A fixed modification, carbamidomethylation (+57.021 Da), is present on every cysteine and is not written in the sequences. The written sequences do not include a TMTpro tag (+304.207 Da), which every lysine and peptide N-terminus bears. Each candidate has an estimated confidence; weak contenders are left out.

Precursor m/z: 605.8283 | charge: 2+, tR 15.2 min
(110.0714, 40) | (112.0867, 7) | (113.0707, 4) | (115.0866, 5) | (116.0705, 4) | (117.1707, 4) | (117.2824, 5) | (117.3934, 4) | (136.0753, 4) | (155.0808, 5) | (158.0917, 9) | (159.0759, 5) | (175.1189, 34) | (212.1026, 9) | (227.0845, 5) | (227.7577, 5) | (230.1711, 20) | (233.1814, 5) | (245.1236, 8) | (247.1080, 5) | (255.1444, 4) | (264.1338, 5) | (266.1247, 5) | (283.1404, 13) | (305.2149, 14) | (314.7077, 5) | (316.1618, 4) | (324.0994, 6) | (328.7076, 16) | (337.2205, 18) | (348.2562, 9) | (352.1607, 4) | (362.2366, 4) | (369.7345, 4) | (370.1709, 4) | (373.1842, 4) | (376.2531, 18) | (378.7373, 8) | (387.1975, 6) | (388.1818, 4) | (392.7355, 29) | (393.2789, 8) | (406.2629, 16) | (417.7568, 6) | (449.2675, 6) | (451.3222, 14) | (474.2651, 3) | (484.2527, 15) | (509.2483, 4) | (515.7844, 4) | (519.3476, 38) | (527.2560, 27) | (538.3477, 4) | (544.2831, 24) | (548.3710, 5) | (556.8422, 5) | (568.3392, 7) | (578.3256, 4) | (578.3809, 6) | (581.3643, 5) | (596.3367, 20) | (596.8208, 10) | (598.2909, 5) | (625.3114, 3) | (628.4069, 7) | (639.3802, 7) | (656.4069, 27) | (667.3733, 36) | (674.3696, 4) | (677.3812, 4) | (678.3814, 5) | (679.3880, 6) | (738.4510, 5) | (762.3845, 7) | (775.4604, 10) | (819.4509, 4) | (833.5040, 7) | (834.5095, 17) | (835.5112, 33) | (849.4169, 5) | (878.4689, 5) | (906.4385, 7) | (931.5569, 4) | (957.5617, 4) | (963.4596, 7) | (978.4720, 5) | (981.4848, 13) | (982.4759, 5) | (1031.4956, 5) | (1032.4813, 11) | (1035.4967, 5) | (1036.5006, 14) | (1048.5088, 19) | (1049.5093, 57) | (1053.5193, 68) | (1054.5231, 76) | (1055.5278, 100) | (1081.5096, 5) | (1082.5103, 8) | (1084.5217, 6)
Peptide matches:
  GSFAPGGASR [high, 99%]
Mods: only the fixed ones; Calculated mass: 1209.6427 Da; Precursor error: -0.5 ppm; Intensity explained: 21%; Bond coverage: 6 of 9; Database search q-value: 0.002; Protein's organism: Homo sapiens; Precursor neutral mass: 1209.642 Da
Fragment matches: 112.0867 = imm. R-17 | 158.0917 = y1-17 | 175.1189 = y1 | 245.1236 = y2-17 | 264.1338 = y6-17^2 | 305.2149 = cleaved tag | 316.1618 = y3-17 | 362.2366 = b1 | 373.1842 = y4-17 | 449.2675 = b2 | 527.2560 = y6-17 | 544.2831 = y6 | 568.3392 = a3 | 578.3256 = b3-18 | 596.3367 = b3 | 596.8208 = precursor-18^2 | 598.2909 = y7-17 | 639.3802 = a4 | 667.3733 = b4 | 762.3845 = y8 | 849.4169 = y9 | 878.4689 = b7

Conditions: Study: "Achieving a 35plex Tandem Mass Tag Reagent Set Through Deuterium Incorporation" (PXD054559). Sample from Homo sapiens. Peptides were generated by digestion with trypsin. Note that fragmentation was by HCD.